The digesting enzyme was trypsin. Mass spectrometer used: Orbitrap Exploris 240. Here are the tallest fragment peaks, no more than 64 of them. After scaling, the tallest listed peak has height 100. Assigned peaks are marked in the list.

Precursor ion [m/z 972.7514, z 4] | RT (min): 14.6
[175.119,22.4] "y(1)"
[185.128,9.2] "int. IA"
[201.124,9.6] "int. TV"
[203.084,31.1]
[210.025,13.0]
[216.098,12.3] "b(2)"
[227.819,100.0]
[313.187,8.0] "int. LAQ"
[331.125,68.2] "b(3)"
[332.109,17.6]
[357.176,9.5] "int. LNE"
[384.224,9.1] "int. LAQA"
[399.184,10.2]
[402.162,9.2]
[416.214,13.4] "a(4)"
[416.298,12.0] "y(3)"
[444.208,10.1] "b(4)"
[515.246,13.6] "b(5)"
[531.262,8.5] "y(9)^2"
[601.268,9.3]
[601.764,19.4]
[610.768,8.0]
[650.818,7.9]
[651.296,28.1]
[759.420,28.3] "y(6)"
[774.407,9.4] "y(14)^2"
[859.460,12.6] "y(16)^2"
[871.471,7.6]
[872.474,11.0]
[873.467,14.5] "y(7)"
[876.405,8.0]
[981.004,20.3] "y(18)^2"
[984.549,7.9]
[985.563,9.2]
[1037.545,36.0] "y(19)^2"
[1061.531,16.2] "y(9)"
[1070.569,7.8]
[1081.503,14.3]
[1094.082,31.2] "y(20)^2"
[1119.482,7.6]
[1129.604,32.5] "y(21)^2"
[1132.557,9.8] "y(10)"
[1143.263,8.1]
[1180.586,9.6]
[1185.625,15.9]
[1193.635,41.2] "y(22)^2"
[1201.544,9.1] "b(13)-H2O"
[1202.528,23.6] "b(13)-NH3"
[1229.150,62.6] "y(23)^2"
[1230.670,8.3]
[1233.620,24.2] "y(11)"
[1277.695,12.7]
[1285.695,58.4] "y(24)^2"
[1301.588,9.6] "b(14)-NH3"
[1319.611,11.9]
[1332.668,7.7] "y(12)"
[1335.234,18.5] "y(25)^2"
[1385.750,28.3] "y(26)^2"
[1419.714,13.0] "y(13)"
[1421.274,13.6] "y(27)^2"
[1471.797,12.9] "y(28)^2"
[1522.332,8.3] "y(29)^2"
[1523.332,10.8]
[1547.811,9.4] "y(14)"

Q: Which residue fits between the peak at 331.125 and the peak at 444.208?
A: The gap is 113.083, which matches leucine or isoleucine (L/I), residue mass 113.084.

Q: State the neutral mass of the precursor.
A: 3886.976 Da, which is the difference m/z − 1.00728 multiplied by 4.

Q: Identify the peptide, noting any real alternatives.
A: TNDIAGDGTTTATVLAQAILNEGIKSVTAGMNPMDLKR
How sure: confident, 99%
Close rivals: none in contention